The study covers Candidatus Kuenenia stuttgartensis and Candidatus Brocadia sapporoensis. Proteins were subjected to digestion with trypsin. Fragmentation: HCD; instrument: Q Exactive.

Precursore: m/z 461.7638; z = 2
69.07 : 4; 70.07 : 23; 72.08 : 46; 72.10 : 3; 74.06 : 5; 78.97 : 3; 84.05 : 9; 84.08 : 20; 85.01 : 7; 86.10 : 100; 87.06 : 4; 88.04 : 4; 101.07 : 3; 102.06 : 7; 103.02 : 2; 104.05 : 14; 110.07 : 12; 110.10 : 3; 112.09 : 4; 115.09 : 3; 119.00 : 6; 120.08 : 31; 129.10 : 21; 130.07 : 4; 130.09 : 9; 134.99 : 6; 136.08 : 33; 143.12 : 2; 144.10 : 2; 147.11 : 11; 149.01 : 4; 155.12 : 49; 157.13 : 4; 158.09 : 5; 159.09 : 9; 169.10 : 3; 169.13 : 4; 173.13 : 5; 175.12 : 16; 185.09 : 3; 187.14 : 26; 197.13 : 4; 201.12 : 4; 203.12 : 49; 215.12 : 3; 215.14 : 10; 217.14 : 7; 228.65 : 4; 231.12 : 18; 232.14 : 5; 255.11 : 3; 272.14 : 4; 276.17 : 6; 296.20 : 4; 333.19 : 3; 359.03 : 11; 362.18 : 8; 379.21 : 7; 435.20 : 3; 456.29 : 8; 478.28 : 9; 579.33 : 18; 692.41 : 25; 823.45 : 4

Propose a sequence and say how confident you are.
1. VMLTVFGR (confident)

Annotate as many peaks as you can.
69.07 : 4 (none); 70.07 : 23 (none); 72.08 : 46 (V immonium); 72.10 : 3 (none); 74.06 : 5 (T immonium); 78.97 : 3 (none); 84.05 : 9 (none); 84.08 : 20 (none); 85.01 : 7 (none); 86.10 : 100 (L/I immonium); 87.06 : 4 (none); 88.04 : 4 (none); 101.07 : 3 (none); 102.06 : 7 (none); 103.02 : 2 (none); 104.05 : 14 (M immonium); 110.07 : 12 (none); 110.10 : 3 (none); 112.09 : 4 (R-NH3 immonium); 115.09 : 3 (none); 119.00 : 6 (none); 120.08 : 31 (F immonium); 129.10 : 21 (none); 130.07 : 4 (none); 130.09 : 9 (none); 134.99 : 6 (none); 136.08 : 33 (none); 143.12 : 2 (none); 144.10 : 2 (none); 147.11 : 11 (none); 149.01 : 4 (none); 155.12 : 49 (none); 157.13 : 4 (none); 158.09 : 5 (y1-NH3+); 159.09 : 9 (none); 169.10 : 3 (none); 169.13 : 4 (none); 173.13 : 5 (internal TV-CO); 175.12 : 16 (y1+); 185.09 : 3 (none); 187.14 : 26 (internal LT-CO); 197.13 : 4 (internal LT-H2O); 201.12 : 4 (internal TV); 203.12 : 49 (a2+); 215.12 : 3 (y2-NH3+); 215.14 : 10 (internal LT); 217.14 : 7 (none); 228.65 : 4 (none); 231.12 : 18 (b2+); 232.14 : 5 (y2+); 255.11 : 3 (none); 272.14 : 4 (none); 276.17 : 6 (none); 296.20 : 4 (none); 333.19 : 3 (none); 359.03 : 11 (none); 362.18 : 8 (y3-NH3+); 379.21 : 7 (y3+); 435.20 : 3 (none); 456.29 : 8 (none); 478.28 : 9 (y4+); 579.33 : 18 (y5+); 692.41 : 25 (y6+); 823.45 : 4 (y7+)

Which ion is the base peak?
That peak, m/z 86.10, is L/I immonium: the immonium ion of leucine or isoleucine.